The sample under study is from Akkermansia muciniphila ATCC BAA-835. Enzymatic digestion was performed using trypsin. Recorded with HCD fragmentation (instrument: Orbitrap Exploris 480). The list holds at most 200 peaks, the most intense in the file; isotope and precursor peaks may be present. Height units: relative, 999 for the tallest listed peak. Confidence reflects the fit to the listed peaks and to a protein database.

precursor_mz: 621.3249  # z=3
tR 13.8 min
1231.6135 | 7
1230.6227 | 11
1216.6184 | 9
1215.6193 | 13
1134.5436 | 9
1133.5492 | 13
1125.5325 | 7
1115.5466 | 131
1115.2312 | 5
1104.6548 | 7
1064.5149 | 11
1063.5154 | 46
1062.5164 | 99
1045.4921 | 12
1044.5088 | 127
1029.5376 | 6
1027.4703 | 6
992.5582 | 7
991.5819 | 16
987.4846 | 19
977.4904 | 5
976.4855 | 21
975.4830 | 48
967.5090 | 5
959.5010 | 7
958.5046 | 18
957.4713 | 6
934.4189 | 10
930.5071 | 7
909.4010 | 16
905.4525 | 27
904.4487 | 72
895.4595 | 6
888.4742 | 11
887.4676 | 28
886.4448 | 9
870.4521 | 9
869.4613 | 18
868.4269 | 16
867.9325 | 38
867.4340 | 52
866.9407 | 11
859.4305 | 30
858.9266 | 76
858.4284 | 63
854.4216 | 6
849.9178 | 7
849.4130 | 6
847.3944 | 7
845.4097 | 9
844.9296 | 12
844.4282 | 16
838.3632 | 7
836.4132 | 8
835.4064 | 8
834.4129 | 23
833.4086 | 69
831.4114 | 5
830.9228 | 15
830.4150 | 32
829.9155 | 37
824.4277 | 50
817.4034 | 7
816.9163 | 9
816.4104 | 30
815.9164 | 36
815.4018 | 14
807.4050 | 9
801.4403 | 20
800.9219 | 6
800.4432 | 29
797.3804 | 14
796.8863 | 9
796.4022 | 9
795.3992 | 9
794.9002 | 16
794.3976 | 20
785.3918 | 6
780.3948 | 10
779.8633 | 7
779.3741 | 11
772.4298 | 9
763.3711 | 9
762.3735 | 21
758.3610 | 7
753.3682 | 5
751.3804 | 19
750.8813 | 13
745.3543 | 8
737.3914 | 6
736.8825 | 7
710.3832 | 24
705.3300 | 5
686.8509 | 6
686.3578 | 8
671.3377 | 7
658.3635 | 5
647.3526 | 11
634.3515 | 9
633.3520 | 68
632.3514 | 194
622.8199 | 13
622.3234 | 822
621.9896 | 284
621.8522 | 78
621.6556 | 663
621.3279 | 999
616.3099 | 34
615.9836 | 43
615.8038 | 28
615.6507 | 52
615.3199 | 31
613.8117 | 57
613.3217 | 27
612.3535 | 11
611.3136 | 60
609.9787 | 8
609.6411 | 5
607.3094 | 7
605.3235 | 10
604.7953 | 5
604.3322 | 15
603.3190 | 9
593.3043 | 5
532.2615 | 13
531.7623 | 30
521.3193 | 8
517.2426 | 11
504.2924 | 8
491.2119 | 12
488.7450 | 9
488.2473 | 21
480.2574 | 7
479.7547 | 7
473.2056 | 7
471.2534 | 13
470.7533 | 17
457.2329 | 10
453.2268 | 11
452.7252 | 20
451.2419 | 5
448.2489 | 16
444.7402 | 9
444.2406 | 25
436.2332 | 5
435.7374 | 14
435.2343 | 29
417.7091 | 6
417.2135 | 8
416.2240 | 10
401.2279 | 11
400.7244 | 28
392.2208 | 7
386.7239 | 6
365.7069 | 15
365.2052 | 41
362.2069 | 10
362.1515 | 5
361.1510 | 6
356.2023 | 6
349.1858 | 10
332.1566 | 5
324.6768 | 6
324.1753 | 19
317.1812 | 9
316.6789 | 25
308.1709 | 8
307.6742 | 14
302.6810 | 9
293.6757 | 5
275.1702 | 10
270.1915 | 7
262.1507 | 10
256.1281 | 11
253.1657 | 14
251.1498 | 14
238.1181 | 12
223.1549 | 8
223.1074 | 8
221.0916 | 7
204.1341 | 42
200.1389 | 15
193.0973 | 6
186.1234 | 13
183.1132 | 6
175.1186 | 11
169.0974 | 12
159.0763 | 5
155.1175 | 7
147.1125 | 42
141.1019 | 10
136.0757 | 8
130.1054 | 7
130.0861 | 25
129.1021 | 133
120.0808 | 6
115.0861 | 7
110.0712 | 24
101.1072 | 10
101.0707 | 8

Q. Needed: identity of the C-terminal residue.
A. K, lysine.

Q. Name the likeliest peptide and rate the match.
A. {"LRFSQPASAAADRESAGK": "99%"}

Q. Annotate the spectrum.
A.
147.1125: y1
204.1341: y2
275.1702: y3
362.2069: y4
647.3526: y6
324.1753: y6++
762.3735: y7
833.4086: y8
417.2135: y8++
904.4487: y9
452.7252: y9++
975.4830: y10
488.2473: y10++
1062.5164: y11
531.7623: y11++
1133.5492: y12
1230.6227: y13
615.8038: y13++
796.8863: y16++
270.1915: b2
504.2924: b4
632.3514: b5
316.6789: b5++
365.2052: b6++
800.4432: b7
400.7244: b7++
887.4676: b8
444.2406: b8++
958.5046: b9
479.7547: b9++
1029.5376: b10
1215.6193: b12
686.3578: b13++
750.8813: b14++
794.3976: b15++
829.9155: b16++
858.4284: b17++
129.1021: y1-H2O
130.0861: y1-NH3
186.1234: y2-H2O
745.3543: y7-NH3
815.4018: y8-H2O
886.4448: y9-H2O
957.4713: y10-H2O
1044.5088: y11-H2O
1045.4921: y11-NH3
1115.5466: y12-H2O
253.1657: b2-NH3
307.6742: b5-H2O++
308.1709: b5-NH3++
356.2023: b6-H2O++
869.4613: b8-H2O
870.4521: b8-NH3
435.2343: b8-H2O++
470.7533: b9-H2O++
785.3918: b15-H2O++
849.4130: b17-H2O++
615.3199: precursor-H2O+++
615.6507: precursor-NH3+++
141.1019: internal PA-CO
159.0763: internal AS
169.0974: internal PA
238.1181: internal PAS-H2O
256.1281: internal PAS
101.0707: imm Q
101.1072: imm K
120.0808: imm F
130.1054: y1-H2O isotope
317.1812: b5++ isotope
324.6768: y6++ isotope
365.7069: b6++ isotope
401.2279: b7++ isotope
435.7374: b8-H2O++ isotope
444.7402: b8++ isotope
453.2268: y9++ isotope
471.2534: b9-H2O++ isotope
480.2574: b9++ isotope
488.7450: y10++ isotope
532.2615: y11++ isotope
615.9836: precursor-NH3+++ isotope
616.3099: y13++ isotope
633.3520: b5 isotope
634.3515: b5 2nd isotope
751.3804: b14++ isotope
763.3711: y7 isotope
794.9002: b15++ isotope
795.3992: b15++ 2nd isotope
801.4403: b7 isotope
830.4150: b16++ isotope
830.9228: b16++ 2nd isotope
834.4129: y8 isotope
849.9178: b17-H2O++ isotope
858.9266: b17++ isotope
859.4305: b17++ 2nd isotope
888.4742: b8 isotope
905.4525: y9 isotope
959.5010: b9 isotope
976.4855: y10 isotope
977.4904: y10 2nd isotope
1063.5154: y11 isotope
1064.5149: y11 2nd isotope
1134.5436: y12 isotope
1216.6184: b12 isotope